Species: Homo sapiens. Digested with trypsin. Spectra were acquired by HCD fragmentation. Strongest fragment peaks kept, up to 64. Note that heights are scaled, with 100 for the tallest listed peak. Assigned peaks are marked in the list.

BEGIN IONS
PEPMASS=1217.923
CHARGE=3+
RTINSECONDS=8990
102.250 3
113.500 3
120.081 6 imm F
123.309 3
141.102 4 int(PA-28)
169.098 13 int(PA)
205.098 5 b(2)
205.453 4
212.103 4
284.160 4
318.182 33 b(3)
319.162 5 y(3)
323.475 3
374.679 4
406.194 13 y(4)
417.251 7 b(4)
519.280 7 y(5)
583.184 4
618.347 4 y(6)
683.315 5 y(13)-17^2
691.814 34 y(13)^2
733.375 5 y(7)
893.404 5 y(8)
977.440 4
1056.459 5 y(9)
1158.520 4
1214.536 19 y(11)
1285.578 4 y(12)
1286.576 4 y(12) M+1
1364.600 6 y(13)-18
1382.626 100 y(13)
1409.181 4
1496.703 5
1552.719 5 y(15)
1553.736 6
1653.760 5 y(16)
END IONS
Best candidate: GFIVFNNDDWTFSLTLQTGLPAGTYC[+57.0215]DVISGDK - 90%
Mods: carbamidomethylation on C26; Matched intensity: 84%; Bonds covered: 15 of 32; Precursor neutral mass: 3650.747 Da; Residues whose order the peaks leave open: G1-F2, F5-Q17, G19-L20, G23-T24, G31-K33